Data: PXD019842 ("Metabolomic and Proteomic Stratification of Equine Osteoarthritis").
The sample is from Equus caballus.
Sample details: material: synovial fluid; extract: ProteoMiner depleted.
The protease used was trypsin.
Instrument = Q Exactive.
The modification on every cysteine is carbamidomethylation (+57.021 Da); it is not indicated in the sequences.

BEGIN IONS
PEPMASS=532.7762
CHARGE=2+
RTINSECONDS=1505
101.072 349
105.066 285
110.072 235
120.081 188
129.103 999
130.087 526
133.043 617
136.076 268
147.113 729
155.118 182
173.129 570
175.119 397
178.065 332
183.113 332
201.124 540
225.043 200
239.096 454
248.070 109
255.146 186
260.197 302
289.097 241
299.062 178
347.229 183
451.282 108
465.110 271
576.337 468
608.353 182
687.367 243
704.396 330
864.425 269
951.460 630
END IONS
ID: ISCQGATSIK
How sure: high, 99%
Modifications: only the fixed ones
Precursor mass error: +4.4 ppm
Explained intensity: 68%
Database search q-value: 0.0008
Source protein: Interferon-induced very large GTPase 1 (A0A3Q2GUH9)
Protein positions: 5-14
Identified fragments:
immonium Q	101.072
y1-H2O	129.103
y1-NH3	130.087
immonium C(cam)	133.043
y1	147.113
a2	173.129
b2-H2O	183.113
b2	201.124
internal SC	248.070
y2	260.197
internal CQ	289.097
y3	347.229
y6	576.337
y7-NH3	687.367
y7	704.396
y8	864.425
y9	951.460